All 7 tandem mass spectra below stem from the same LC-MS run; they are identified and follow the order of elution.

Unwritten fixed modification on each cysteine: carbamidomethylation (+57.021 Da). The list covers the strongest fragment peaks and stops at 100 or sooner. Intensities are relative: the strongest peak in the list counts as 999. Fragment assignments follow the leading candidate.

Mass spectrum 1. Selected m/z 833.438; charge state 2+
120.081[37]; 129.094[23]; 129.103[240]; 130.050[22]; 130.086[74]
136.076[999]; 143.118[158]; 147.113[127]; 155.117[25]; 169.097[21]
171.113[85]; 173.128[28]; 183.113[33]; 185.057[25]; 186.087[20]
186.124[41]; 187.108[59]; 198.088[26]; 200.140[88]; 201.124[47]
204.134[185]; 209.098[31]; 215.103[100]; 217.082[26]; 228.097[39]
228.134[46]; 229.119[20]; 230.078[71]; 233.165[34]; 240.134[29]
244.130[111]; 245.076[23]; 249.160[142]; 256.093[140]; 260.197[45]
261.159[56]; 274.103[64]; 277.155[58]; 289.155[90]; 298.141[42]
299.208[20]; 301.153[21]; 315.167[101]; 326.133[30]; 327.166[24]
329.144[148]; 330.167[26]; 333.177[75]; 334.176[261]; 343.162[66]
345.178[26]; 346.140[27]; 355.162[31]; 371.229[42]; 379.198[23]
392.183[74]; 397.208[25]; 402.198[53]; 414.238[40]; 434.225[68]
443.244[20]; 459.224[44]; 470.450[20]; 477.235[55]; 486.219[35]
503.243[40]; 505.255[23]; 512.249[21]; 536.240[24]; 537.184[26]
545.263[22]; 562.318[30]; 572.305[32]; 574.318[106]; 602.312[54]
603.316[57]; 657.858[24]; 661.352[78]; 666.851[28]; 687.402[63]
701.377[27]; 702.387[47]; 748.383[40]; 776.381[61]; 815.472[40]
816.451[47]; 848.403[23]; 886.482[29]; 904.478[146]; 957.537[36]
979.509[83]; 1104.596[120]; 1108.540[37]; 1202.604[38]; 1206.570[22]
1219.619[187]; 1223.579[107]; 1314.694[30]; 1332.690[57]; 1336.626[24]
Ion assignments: y1+ at 147.11; y2+ at 204.13; y3+ at 333.18; y4+ at 434.23; y6+ at 661.35; y7+ at 776.38; y8+ at 904.48; y10+ at 1104.60; y11+ at 1219.62; y12+ at 1332.69; y12++ at 666.85; y13++ at 748.38; b2+ at 171.11; b3+ at 334.18; y1-H2O+ at 129.10; y1-NH3+ at 130.09; y2-H2O+ at 186.12; y2-NH3+ at 187.11; y3-H2O+ at 315.17; y12-H2O+ at 1314.69; a2+ at 143.12; int SI-CO at 173.13; int SI-H2O at 183.11; int NL-CO at 200.14; int SI at 201.12; int NL at 228.13; int ID at 229.12; int DN at 230.08; int KD at 244.13; int LY-CO at 249.16; int LY at 277.16; int DNL at 343.16; int YID at 392.18; imm. Y at 136.08
Candidate: GLYIDSIKDNLTEGK (confidence 99%)

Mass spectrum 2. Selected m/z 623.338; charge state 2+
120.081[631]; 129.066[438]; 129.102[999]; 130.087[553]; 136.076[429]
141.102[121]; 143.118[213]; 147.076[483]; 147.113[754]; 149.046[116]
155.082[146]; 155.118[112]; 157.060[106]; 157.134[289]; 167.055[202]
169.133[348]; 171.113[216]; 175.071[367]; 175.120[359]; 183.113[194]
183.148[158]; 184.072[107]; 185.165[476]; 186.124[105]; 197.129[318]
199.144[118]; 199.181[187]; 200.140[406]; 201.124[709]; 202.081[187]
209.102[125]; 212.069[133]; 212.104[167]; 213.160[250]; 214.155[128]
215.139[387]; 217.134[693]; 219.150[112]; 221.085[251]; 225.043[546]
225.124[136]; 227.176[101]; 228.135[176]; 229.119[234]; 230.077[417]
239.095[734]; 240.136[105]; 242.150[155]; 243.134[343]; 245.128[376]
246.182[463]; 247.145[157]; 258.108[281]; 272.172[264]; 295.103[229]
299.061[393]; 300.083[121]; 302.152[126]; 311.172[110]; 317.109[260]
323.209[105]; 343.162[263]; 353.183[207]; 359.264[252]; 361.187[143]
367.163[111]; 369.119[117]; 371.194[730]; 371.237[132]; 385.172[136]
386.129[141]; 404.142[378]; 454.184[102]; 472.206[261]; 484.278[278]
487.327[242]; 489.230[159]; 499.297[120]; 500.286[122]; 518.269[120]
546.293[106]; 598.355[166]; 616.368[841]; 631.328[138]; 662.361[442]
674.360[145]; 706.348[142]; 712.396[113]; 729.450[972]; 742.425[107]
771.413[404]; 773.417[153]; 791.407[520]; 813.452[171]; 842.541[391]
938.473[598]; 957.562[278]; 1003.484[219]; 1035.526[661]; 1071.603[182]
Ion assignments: y1+ at 147.11; y2+ at 246.18; y3+ at 359.26; y4+ at 487.33; y5+ at 616.37; y6+ at 729.45; y7+ at 842.54; y8+ at 957.56; y9+ at 1071.60; b2+ at 175.07; b4+ at 404.14; y1-H2O+ at 129.10; y1-NH3+ at 130.09; y5-H2O+ at 598.36; b2-H2O+ at 157.06; b4-H2O+ at 386.13; a2+ at 147.08; int SND at 317.11; int NDL at 343.16; int IEQ-H2O at 353.18; int IEQ at 371.19; int LIEQ at 484.28
Candidate: SSNDLIEQIVK (confidence 99%)

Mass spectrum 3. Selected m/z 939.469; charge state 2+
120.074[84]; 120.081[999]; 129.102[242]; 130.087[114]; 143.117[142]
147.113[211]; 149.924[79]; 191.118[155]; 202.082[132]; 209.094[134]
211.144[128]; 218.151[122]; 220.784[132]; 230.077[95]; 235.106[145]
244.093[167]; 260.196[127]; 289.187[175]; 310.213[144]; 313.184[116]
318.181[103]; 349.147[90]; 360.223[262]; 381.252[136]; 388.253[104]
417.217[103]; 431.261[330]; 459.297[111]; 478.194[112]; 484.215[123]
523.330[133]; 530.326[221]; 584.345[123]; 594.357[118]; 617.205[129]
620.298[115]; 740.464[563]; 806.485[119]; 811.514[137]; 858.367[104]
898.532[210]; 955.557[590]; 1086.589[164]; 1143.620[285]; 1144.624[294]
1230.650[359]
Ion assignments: y1+ at 147.11; y2+ at 218.15; y3+ at 289.19; y4+ at 360.22; y5+ at 431.26; y6+ at 530.33; y8+ at 740.46; y9+ at 811.51; y10+ at 898.53; y11+ at 955.56; y12+ at 1086.59; y13+ at 1143.62; y14+ at 1230.65; b3+ at 318.18; y1-H2O+ at 129.10; y1-NH3+ at 130.09; a2+ at 143.12; int SN at 202.08; int PI at 211.14; int FS at 235.11; int NE at 244.09; int PIV at 310.21; int VAAA at 313.18; int FSN at 349.15; int APIV at 381.25; int FSNE at 478.19; imm. F at 120.08; y13+ M+1 at 1144.62
Candidate: GLFSNESGMGSAPIVAAAAK (confidence 90%)

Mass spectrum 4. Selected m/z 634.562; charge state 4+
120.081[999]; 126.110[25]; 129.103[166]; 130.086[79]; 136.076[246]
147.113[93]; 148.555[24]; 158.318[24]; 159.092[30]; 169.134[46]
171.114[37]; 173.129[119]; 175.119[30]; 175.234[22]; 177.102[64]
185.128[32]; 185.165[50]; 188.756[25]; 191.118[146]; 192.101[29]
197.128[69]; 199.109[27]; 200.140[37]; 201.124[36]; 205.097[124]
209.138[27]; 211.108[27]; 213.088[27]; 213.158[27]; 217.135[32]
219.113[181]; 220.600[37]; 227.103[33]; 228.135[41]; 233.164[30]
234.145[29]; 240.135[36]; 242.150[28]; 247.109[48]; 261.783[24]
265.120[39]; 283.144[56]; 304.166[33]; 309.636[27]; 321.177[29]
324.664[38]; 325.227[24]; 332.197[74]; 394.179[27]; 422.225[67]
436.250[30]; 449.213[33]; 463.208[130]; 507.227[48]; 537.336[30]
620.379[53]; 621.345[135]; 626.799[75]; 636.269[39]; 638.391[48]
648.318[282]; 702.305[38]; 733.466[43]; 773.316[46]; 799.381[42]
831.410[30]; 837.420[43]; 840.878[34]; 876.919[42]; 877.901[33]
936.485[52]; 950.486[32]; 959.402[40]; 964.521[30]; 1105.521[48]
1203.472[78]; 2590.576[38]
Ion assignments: y1+ at 147.11; y4+ at 507.23; y5+ at 636.27; y6+ at 773.32; y7+ at 959.40; y9+ at 1203.47; y11++ at 702.31; b6+ at 638.39; b16++ at 950.49; y1-H2O+ at 129.10; y1-NH3+ at 130.09; y5-H2O++ at 309.64; b2-H2O+ at 240.14; b6-H2O+ at 620.38; b7-H2O+ at 733.47; int LAF at 332.20; imm. F at 120.08; imm. Y at 136.08; imm. W at 159.09
Candidate: EKLAPVLAFYTVEDWHEACEK (confidence 90%)

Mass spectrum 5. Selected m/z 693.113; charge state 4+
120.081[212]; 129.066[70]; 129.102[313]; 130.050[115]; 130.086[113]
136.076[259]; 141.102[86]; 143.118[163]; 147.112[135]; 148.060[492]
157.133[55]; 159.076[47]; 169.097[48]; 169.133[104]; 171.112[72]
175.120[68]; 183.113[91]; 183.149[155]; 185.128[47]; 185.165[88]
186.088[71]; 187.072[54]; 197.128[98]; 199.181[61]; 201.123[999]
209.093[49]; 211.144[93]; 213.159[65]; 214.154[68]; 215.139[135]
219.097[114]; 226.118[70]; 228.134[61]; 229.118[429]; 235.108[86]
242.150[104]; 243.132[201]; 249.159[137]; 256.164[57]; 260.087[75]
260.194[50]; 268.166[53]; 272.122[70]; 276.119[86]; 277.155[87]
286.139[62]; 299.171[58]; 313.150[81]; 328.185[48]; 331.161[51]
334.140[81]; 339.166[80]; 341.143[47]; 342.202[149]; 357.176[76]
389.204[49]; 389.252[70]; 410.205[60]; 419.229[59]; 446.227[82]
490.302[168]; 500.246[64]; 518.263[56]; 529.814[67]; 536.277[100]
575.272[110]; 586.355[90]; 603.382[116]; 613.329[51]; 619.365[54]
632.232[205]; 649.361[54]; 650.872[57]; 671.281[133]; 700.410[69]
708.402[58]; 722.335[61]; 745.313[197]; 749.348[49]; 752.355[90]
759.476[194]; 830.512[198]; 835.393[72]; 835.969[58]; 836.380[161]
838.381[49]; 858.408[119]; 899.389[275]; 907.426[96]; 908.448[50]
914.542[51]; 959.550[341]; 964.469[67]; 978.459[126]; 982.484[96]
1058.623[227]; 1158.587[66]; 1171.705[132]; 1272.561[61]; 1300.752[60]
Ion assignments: y1+ at 147.11; y3+ at 389.25; y4+ at 490.30; y5+ at 603.38; y7+ at 759.48; y8+ at 830.51; y9+ at 959.55; y10+ at 1058.62; y10++ at 529.81; y11+ at 1171.71; y11++ at 586.36; y12+ at 1300.75; y12++ at 650.87; y13++ at 700.41; y16++ at 835.97; b2+ at 229.12; b3+ at 286.14; b5+ at 536.28; b7+ at 752.36; b8+ at 899.39; y1-H2O+ at 129.10; y1-NH3+ at 130.09; b8-CH4SO+ at 835.39; a2+ at 201.12; int AGV at 228.13; int GVV at 256.16; int SDG at 260.09; int DGV at 272.12; int VVE at 328.19; int VEL at 342.20; int VEAG at 357.18
Candidate: DLGIHSEM(+15.99)ISDGVVELVEAGVITNKK (confidence 99%)

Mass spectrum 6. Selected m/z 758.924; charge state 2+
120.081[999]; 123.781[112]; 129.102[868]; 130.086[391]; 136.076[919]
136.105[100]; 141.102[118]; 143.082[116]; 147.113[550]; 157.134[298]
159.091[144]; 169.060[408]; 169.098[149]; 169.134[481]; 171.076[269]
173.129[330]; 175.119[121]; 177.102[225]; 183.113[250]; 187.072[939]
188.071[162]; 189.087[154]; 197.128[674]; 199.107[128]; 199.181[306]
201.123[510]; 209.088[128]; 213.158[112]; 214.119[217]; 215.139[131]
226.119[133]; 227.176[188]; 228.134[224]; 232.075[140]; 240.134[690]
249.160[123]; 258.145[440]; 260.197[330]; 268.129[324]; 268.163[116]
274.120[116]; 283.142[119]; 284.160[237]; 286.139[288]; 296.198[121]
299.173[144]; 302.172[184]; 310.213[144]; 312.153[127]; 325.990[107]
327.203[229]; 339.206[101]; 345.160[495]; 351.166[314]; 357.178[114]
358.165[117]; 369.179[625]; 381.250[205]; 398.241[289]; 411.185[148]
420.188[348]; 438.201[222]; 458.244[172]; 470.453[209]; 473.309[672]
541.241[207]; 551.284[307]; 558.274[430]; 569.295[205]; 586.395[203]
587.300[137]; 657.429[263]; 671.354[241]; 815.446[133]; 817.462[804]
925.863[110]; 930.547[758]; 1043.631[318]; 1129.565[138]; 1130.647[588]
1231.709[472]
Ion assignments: y1+ at 147.11; y2+ at 260.20; y4+ at 473.31; y5+ at 586.40; y6+ at 657.43; y7+ at 817.46; y8+ at 930.55; y9+ at 1043.63; y11+ at 1231.71; b2+ at 187.07; b3+ at 286.14; b6+ at 587.30; y1-H2O+ at 129.10; y1-NH3+ at 130.09; b2-H2O+ at 169.06; b3-H2O+ at 268.13; b4-H2O+ at 369.18; b6-H2O+ at 569.30; a3+ at 258.15; int TSL-H2O at 284.16; int AIN at 299.17; int TSL at 302.17; int INV at 327.20; int ICA at 345.16; int AINV at 398.24; int LICA at 458.24
Candidate: EGVTSLICAINVLK (confidence 99%)

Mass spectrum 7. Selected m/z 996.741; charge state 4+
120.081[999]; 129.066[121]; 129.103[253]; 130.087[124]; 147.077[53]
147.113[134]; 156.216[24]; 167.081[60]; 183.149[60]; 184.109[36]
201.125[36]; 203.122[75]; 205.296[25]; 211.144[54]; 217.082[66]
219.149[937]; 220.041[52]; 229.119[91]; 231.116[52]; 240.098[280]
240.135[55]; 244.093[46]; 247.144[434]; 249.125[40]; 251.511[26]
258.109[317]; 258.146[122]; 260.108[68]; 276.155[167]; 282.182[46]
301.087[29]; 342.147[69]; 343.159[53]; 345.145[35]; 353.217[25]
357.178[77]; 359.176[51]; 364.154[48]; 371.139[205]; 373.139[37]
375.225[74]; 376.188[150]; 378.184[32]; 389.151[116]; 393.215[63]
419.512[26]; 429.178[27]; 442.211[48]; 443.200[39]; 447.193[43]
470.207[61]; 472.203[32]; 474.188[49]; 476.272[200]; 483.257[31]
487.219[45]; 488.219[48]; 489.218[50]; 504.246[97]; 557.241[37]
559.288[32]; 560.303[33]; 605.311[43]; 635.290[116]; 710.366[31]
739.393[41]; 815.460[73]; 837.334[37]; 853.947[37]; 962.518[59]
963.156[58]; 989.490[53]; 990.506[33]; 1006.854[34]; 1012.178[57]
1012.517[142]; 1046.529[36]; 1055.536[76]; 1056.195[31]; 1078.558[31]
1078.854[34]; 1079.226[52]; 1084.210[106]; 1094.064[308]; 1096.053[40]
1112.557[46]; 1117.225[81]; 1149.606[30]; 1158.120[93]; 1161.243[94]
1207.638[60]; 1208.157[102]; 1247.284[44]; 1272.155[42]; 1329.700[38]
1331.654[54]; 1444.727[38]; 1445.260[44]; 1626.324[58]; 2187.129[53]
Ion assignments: y1+ at 147.11; y2+ at 276.16; y3+ at 375.23; y4+ at 476.27; y5+ at 605.31; y7+ at 815.46; y8+ at 962.52; y12++ at 739.39; y19+ at 2187.13; y19++ at 1094.06; y20++ at 1158.12; y21++ at 1207.64; y22++ at 1272.16; y25+++ at 963.16; y26+++ at 1012.18; y28+++ at 1084.21; y29+++ at 1117.23; b2+ at 247.14; b3+ at 376.19; b4+ at 504.25; b5+ at 635.29; y1-H2O+ at 129.10; y1-NH3+ at 130.09; y2-H2O+ at 258.15; y20-NH3++ at 1149.61; b4-NH3+ at 487.22; a2+ at 219.15; int PI-CO at 183.15; int TV at 201.13; int MV-CO at 203.12; int PI at 211.14; int SE at 217.08; int VE at 229.12; int MV at 231.12; int EQ-H2O at 240.10; int EN at 244.09; int FT at 249.13; int EQ at 258.11; int QM at 260.11; int PIA at 282.18; int NEV at 343.16; int PIAA at 353.22; int VEQ at 357.18; int QMV at 359.18; int SEF at 364.15; int EQM-H2O at 371.14; int ENE at 373.14; int EQM at 389.15; int MVSE at 447.19; int ENEV at 472.20; int VEQM at 488.22; imm. F at 120.08; y26+++ M+1 at 1012.52
Candidate: FVEQMVSEFTENEVKPIAAEIDETERFPLETVEK (confidence 99%)

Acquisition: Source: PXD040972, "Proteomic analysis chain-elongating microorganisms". Sample details: organism: Clostridium kluyveri-dominated enrichment culture; material: cell pellet; medium: mineral medium. The peptides come from proteins digested with trypsin. Fragmentation by HCD; spectra measured on Q Exactive.